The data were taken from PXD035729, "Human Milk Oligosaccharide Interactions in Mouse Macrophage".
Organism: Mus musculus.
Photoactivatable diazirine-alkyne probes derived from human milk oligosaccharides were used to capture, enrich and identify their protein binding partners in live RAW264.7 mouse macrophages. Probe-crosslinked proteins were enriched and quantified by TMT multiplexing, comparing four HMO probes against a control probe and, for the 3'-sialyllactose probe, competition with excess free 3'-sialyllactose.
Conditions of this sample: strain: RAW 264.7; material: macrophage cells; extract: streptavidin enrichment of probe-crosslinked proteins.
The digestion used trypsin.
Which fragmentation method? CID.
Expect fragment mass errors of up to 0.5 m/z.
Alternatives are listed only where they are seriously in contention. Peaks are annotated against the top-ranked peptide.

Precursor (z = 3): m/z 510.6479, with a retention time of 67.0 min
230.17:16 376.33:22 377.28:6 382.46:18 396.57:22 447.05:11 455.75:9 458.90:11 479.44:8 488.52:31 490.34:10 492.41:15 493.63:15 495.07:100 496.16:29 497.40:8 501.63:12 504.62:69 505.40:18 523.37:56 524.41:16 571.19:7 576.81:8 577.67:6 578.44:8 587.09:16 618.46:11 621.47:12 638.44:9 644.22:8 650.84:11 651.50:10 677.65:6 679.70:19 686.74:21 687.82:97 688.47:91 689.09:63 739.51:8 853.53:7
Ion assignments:
| m/z | ion |
|---|---|
| 376.33 | y1+ +K(tmt) |
| 523.37 | y2+ +F |
| 638.44 | y3+ +D |
| 739.51 | y4+ +T |
| 644.22 | b2+ +(tmt)-K(tmt)G |
| 396.57 | b3++ +F |
| 447.05 | b4++ +T |
| 377.28 | y1+ iso1 |
| 524.41 | y2+ iso1 |
First choice: (tmt)-K(tmt)GFTDFK(tmt) (99%)
Modifications: a TMT 6/10/11-plex tag on the N-terminus, a TMT 6/10/11-plex tag on K1 and a TMT 6/10/11-plex tag on K7; Molecular formula: C64[13C]12H119N12[15N]3O17; Calculated mass: 1528.9222 Da; Error: -0.2 ppm; Backbone bonds with an ion: 5 of 6; Protein match: Beta-hexosaminidase subunit alpha (Hexa, P29416); Species: Mus musculus